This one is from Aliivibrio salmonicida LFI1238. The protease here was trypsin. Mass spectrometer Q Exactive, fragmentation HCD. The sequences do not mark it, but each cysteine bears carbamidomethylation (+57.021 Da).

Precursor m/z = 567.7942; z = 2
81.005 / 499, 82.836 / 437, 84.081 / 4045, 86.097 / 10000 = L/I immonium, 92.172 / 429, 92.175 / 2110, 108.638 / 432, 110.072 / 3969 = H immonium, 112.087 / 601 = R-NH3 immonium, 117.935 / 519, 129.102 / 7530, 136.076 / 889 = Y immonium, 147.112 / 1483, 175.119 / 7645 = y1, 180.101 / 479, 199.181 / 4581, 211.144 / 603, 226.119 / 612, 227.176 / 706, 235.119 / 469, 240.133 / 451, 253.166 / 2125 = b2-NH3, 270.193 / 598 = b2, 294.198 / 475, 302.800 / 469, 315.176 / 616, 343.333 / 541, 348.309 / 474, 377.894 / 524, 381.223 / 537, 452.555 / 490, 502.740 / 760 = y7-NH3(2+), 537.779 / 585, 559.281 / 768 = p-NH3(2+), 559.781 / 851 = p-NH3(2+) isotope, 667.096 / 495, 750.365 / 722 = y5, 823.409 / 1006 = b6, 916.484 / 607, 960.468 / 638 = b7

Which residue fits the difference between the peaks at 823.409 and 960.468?
A gap of 137.059 fits histidine (H), residue mass 137.059.

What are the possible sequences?
* IRDYFQHR 0.95

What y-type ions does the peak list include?
y1 and y5.